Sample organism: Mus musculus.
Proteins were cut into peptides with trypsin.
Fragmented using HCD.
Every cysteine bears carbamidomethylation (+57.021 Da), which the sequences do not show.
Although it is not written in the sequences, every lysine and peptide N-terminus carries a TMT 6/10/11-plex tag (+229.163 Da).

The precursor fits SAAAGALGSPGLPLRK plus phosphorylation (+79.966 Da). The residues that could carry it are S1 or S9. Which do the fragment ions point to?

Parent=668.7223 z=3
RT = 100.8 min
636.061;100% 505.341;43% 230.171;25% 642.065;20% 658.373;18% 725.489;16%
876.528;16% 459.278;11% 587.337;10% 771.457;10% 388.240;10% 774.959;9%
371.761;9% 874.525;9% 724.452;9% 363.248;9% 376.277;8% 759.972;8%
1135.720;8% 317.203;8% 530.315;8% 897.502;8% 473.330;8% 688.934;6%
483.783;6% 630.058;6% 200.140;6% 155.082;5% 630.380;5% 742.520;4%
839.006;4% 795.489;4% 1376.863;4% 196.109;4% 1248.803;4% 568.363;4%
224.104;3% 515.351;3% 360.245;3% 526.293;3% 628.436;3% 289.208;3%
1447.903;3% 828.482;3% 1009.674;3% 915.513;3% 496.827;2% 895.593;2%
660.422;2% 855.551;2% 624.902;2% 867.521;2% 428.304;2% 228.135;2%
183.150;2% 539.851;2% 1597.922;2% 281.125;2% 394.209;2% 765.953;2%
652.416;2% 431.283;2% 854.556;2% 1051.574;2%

For b3+ at 459.278, b5+ at 587.337 and b6+ at 658.373, S9 gives a match and placement on S1 gives none. Result: site S9, SAAAGALGS[+79.9663]PGLPLRK.

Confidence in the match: 99%
Explained peaks: 155.082 (internal-PG), 230.171 (whole tag), 289.208 (a1+), 317.203 (b1+), 360.245 (a2+), 363.248 (y4-NH3++), 371.761 (y4++), 376.277 (y1+), 388.240 (b2+), 428.304 (y5++), 431.283 (a3+), 459.278 (b3+), 496.827 (y7-NH3++), 505.341 (y7++), 515.351 (y2-NH3+), 530.315 (b4+), 539.851 (y8-H3PO4++), 568.363 (y9-H3PO4++), 587.337 (b5+), 624.902 (y10-H3PO4++), 628.436 (y3-NH3+), 630.380 (a6+), 636.061 (p-H3PO4+++), 658.373 (b6+), 660.422 (y11-H3PO4++), 688.934 (y12-H3PO4++), 724.452 (y13-H3PO4++), 725.489 (y4-NH3+), 742.520 (y4+), 759.972 (y14-H3PO4++), 765.953 (b15-H3PO4++), 771.457 (b7+), 795.489 (y15-H3PO4++), 828.482 (b8+), 895.593 (y6-NH3+), 897.502 (b9-H3PO4+), 1009.674 (y7+), 1051.574 (b11-H3PO4+), 1135.720 (y9-H3PO4+), 1248.803 (y10-H3PO4+), 1376.863 (y12-H3PO4+), 1447.903 (y13-H3PO4+)